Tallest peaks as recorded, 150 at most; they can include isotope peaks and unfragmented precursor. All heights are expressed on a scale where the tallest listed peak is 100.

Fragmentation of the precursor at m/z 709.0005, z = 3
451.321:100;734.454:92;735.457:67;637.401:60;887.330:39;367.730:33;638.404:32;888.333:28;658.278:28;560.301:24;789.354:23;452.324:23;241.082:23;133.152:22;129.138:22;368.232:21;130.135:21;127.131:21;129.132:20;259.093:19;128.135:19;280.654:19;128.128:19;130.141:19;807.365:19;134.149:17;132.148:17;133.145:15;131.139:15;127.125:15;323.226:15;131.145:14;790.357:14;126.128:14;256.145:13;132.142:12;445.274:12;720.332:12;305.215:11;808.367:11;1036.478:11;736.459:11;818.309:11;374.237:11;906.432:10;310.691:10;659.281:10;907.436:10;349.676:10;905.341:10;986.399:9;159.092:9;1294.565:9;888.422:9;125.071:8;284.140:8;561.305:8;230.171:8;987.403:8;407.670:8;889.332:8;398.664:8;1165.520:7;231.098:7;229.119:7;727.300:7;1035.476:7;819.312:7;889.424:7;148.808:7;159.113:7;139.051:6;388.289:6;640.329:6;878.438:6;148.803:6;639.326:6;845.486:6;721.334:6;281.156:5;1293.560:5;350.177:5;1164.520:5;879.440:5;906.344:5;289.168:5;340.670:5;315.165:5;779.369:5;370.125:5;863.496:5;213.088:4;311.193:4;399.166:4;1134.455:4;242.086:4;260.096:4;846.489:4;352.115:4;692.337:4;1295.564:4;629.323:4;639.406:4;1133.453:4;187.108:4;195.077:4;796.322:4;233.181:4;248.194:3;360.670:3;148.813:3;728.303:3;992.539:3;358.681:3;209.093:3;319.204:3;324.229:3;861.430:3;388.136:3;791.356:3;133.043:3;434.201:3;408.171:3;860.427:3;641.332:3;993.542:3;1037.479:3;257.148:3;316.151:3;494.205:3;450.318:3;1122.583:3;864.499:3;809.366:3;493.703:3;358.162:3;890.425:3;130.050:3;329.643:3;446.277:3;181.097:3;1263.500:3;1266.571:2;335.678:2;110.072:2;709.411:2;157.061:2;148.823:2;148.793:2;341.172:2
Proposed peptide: [TMTpro]-S[Phospho]ADC[Carbamidomethyl]SVEEEPWK[TMTpro] (confident, 99%)
PTMs: a TMTpro tag on the N-terminus, phosphorylation on S1, carbamidomethylation on C4 and a TMTpro tag on K12 | Matched intensity: 77% | Backbone bonds with an ion: 8 of 11 | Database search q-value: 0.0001 | Organism: Mus musculus | Order taken from the database: S1-D3, V6-E7
Identified fragments:
m/z 126.128: reporter ion
m/z 127.125: reporter ion
m/z 127.131: reporter ion
m/z 128.128: reporter ion
m/z 128.135: reporter ion
m/z 129.132: reporter ion
m/z 129.138: reporter ion
m/z 130.135: reporter ion
m/z 130.141: reporter ion
m/z 131.139: reporter ion
m/z 131.145: reporter ion
m/z 132.142: reporter ion
m/z 132.148: reporter ion
m/z 133.043: immonium C(cam)
m/z 133.145: reporter ion
m/z 133.152: reporter ion
m/z 134.149: reporter ion
m/z 159.092: immonium W
m/z 159.113: internal-SV-CO
m/z 187.108: internal-SV
m/z 229.119: internal-VE
m/z 231.098: internal-EE-CO
m/z 241.082: internal-EE-H2O
m/z 242.086: internal-EE-H2O iso1
m/z 256.145: internal-PW-CO
m/z 257.148: internal-PW-CO iso1
m/z 259.093: internal-EE
m/z 260.096: internal-EE iso1
m/z 284.140: internal-PW
m/z 305.215: tag ion
m/z 310.691: y2-NH3^2
m/z 311.193: y2-NH3^2 iso1
m/z 316.151: internal-SVE
m/z 319.204: y2^2
m/z 358.162: internal-VEE
m/z 367.730: y3^2
m/z 368.232: y3^2 iso1
m/z 370.125: internal-EEE-H2O
m/z 388.136: internal-EEE
m/z 445.274: b2-H3PO4
m/z 446.277: b2-H3PO4 iso1
m/z 451.321: y1
m/z 452.324: y1 iso1
m/z 560.301: b3-H3PO4
m/z 561.305: b3-H3PO4 iso1
m/z 637.401: y2
m/z 638.404: y2 iso1
m/z 639.406: y2 iso2
m/z 658.278: b3
m/z 659.281: b3 iso1
m/z 720.332: b4-H3PO4
m/z 721.334: b4-H3PO4 iso1
m/z 734.454: y3
m/z 735.457: y3 iso1
m/z 736.459: y3 iso2
m/z 807.365: b5-H3PO4
m/z 808.367: b5-H3PO4 iso1
m/z 809.366: b5-H3PO4 iso2
m/z 818.309: b4
m/z 819.312: b4 iso1
m/z 845.486: y4-H2O
m/z 846.489: y4-H2O iso1
m/z 863.496: y4
m/z 864.499: y4 iso1
m/z 887.330: b5-H2O
m/z 888.333: b5-H2O iso1
m/z 889.332: b5-H2O iso2
m/z 905.341: b5
m/z 906.344: b5 iso1
m/z 906.432: b6-H3PO4
m/z 907.436: b6-H3PO4 iso1
m/z 986.399: b6-H2O
m/z 987.403: b6-H2O iso1
m/z 992.539: y5
m/z 993.542: y5 iso1
m/z 1035.476: b7-H3PO4
m/z 1133.453: b7
m/z 1134.455: b7 iso1
m/z 1164.520: b8-H3PO4
m/z 1165.520: b8-H3PO4 iso1
m/z 1293.560: b9-H3PO4

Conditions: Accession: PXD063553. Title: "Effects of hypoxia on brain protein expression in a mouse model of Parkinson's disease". The sample under study is from Mus musculus. Experimental condition: strain: C57BL/6J; material: substantia nigra; extract: phosphopeptide enrichment (Fe-NTA); method: TMTpro multiplex, Orbitrap LC-MS/MS; mixed conditions: alpha-synuclein monomer or preformed fibril injection, normoxia (21% oxygen) or hypoxia (11% oxygen). Cleaved with trypsin. Fragmented using HCD.